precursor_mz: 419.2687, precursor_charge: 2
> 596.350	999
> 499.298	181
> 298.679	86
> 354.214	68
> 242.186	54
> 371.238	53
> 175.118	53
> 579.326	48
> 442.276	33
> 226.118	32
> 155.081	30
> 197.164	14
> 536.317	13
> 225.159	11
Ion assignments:
- y1, 175.118
- y3, 371.238
- y4, 442.276
- y5, 499.298
- y6, 596.350
- y6++, 298.679
- b2, 242.186
- y3-NH3, 354.214
- y6-NH3, 579.326
- b2-NH3, 225.159
- PG internal, 155.081
- PGA internal, 226.118
Candidates, best first:
  LKPGAPVR (prob. 0.99)
Mods: none
Formula: C38H68N12O9
Intensity explained: 98%
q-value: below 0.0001
Measured neutral mass: 836.523 Da

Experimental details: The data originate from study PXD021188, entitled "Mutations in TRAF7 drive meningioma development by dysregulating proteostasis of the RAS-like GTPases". Taxonomy: Homo sapiens. Sample conditions: material: primary meningeal cells; extract: tryptic digest, total proteome. Protease: trypsin. What were the spectra measured on? Q Exactive HF.